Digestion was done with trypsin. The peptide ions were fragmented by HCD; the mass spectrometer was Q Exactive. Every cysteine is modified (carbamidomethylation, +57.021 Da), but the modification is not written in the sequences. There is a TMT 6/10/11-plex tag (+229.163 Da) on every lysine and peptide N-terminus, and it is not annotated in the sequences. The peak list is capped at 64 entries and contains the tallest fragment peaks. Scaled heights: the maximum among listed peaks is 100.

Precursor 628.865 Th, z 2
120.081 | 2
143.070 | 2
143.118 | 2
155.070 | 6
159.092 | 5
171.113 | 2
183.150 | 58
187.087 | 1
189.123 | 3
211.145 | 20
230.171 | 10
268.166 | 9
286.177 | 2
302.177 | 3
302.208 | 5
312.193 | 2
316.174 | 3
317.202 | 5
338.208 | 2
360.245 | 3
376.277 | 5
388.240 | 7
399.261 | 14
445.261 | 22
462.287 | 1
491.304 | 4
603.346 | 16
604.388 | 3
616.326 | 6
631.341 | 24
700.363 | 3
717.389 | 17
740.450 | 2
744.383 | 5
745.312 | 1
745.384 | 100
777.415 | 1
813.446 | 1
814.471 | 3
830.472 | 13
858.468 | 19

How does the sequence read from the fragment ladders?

Precursor: m/z 628.865; charge: 2+; neutral mass: 1255.715 Da.

y series, C-terminal end first, starting from the mass of water plus a proton (19.018):
y2 189.123: +170.105 = a gap that fits A + V, or G + L/I (order open)
y3 302.208: +113.085 = L/I
y4 399.261: +97.053 = P
Remainder from the last y ion to MH+: 857.46 = a gap of unknown composition

Series: b; read from: N-terminus; start: a proton (1.007):
b1 317.202: +316.195 = S with the terminal +229.16
b2 388.240: +71.038 = A
b3 445.261: +57.021 = G
b4 631.341: +186.080 = W
b5 745.384: +114.043 = N
b6 858.468: +113.084 = L/I

These singly charged ions give only part of the sequence: SAGWNLPL[170.105 Da]. L = Leu or Ile.

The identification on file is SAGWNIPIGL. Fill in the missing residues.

GL accounts for the 170.105 gap (calc. 170.106).
Its calculated mass is 1255.713 Da, and the precursor gives 1255.715.

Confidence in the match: firm, 99%
Assigned peaks: imm W = 159.092, y2-H2O = 171.113, internal IP-CO = 183.150, y2 = 189.123, internal IP = 211.145, tag ion = 230.171, internal PIG = 268.166, y3 = 302.208, b1 = 317.202, a2 = 360.245, b2 = 388.240, y4 = 399.261, b3 = 445.261, a4 = 603.346, b4 = 631.341, a5 = 717.389, b5 = 745.384, a6 = 830.472, b6 = 858.468